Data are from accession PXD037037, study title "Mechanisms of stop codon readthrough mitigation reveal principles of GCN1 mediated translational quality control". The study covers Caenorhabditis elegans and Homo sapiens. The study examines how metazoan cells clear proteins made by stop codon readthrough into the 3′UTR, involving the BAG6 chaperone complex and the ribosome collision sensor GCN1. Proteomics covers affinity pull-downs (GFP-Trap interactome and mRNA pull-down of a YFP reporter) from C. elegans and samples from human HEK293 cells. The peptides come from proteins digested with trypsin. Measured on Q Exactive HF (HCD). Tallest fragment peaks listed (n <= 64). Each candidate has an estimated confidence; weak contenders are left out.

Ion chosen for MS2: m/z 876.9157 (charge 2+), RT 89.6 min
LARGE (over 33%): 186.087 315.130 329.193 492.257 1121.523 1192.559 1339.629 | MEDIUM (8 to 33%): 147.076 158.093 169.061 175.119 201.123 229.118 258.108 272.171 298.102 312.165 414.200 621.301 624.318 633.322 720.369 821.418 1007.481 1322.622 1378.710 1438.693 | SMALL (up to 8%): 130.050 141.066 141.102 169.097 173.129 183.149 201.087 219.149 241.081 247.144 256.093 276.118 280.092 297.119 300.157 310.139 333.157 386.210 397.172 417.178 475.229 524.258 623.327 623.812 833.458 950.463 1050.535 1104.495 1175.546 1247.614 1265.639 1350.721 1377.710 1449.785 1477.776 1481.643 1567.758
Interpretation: NAEVFANGETVEYPGR, 99%
PTMs: none
Theoretical neutral mass: 1751.8115 Da
Precursor error: +3.1 ppm
Share of listed intensity explained: 77%
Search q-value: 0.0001
Protein's organism: Caenorhabditis elegans
Assigned peaks: a2 (158.09) | b2-NH3 (169.06) | int TV-CO (173.13) | y1 (175.12) | b2 (186.09) | int AE (201.09) | int TV (201.12) | int VF-CO (219.15) | int EV (229.12) | int VF (247.14) | b3-H2O (297.12) | b3-NH3 (298.10) | int AEV (300.16) | y3-NH3 (312.17) | b3 (315.13) | y3 (329.19) | int FAN (333.16) | b4-NH3 (397.17) | b4 (414.20) | y4-NH3 (475.23) | y4 (492.26) | y5 (621.30) | y6 (720.37) | y7 (821.42) | y8 (950.46) | y9 (1007.48) | y10-NH3 (1104.50) | y10 (1121.52) | y11 (1192.56) | y12 (1339.63) | y13 (1438.69)